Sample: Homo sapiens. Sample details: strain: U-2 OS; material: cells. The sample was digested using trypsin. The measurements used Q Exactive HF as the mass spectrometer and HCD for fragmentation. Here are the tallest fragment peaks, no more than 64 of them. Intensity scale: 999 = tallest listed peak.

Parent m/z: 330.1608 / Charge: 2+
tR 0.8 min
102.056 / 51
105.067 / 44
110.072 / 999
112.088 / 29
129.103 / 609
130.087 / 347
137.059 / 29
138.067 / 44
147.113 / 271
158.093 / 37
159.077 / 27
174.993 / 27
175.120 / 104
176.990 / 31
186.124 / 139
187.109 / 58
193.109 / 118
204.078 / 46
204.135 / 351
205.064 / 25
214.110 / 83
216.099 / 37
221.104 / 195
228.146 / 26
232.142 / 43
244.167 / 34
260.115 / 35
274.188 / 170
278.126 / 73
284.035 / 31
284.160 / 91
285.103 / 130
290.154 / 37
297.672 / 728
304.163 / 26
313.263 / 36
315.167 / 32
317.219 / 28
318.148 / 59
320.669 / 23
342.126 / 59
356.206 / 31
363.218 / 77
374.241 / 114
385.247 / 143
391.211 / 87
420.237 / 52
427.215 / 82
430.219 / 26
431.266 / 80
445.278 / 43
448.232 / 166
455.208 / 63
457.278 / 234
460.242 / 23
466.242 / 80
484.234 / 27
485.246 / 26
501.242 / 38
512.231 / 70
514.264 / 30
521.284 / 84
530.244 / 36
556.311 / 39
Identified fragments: {"175.120": "y1 +R", "232.142": "y2 +G", "501.242": "y5 +GPD", "159.077": "b2 +GT", "216.099": "b3 +G", "158.093": "y1-17", "112.088": "R-17 immonium"}
Candidates, best first:
1) GTGPDGR (85%)
Modified residues: none | Elemental formula: C25H42N10O11 | Monoisotopic mass: 658.3035 Da | Source protein: Dihydrolipoyllysine-residue acetyltransferase component of pyruvate dehydrogenase complex, mitochondrial (DLAT, P10515) | Organism: Homo sapiens